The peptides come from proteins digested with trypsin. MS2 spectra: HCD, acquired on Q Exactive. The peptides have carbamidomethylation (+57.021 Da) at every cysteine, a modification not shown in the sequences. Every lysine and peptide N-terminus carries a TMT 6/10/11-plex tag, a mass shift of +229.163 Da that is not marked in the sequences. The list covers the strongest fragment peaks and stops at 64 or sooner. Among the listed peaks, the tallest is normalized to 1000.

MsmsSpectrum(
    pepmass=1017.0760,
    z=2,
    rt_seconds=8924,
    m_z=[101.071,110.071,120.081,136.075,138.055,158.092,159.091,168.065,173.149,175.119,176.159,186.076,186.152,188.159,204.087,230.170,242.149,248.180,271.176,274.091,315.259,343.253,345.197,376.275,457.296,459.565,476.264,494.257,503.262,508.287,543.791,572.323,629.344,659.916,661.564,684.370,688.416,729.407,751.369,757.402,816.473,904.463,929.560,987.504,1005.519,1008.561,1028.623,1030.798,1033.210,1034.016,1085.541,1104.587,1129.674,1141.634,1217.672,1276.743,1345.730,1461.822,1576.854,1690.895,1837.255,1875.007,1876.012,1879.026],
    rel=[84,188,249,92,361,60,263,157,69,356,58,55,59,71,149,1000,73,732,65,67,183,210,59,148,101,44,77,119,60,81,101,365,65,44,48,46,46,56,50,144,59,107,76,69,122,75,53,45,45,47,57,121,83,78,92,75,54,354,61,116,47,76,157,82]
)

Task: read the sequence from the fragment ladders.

Taking the precursor at m/z 1017.0760 with its charge of 2+, we get a neutral mass of 2032.137 Da.

The y-ion series, read from the C-terminus, with a start of 19.018 (water plus a proton):
y1 175.119: +156.101 = R
y? 476.264: +301.145 = an unassigned stretch
y? 688.416: +212.152 = possibly L/I + V
y? 816.473: +128.057 = Q
y? 929.560: +113.087 = L/I
y? 1028.623: +99.063 = V
y? 1129.674: +101.051 = T
y? 1276.743: +147.069 = F
y? 1461.822: +185.079 = possibly A + N, or G + Q
y? 1576.854: +115.032 = D
y? 1690.895: +114.041 = N
Remaining mass between the last y ion and MH+: 342.25 = L/I with the terminal +229.16

b fragments, read from the N-terminus, starting with one proton (1.007):
b1 343.253: +342.246 = L/I with the terminal +229.16
b2 457.296: +114.043 = N
b3 572.323: +115.027 = D
b4 629.344: +57.021 = G
b5 757.402: +128.058 = Q
b6 904.463: +147.061 = F
b7 1005.519: +101.056 = T
b8 1104.587: +99.068 = V
b9 1217.672: +113.085 = L/I
b10 1345.730: +128.058 = Q

Result: LNDGQFTVLQ[gap 212.152][gap 301.145]R, incomplete where a mass is shown. Read L as L or I.

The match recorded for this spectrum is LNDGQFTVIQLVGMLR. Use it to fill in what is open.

The gap of 212.152 is LV, calculated 212.152.
The gap of 301.145 is GML, calculated 301.146.
The peptide's calculated mass is 2032.134 Da.

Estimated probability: 0.99
Peak labels: 101.071 immonium Q, 120.081 immonium F, 158.092 y1-NH3, 175.119 y1, 230.170 intact tag, 242.149 int. IQ, 271.176 y2-NH3, 315.259 a1, 343.253 b1, 457.296 b2, 476.264 y4, 572.323 b3, 629.344 b4, 688.416 y6, 729.407 a5, 757.402 b5, 816.473 y7, 904.463 b6, 929.560 y8, 987.504 b7-H2O, 1005.519 b7, 1008.561 precursor-NH3^2, 1028.623 y9, 1104.587 b8, 1129.674 y10, 1217.672 b9, 1276.743 y11, 1345.730 b10, 1461.822 y13, 1576.854 y14, 1690.895 y15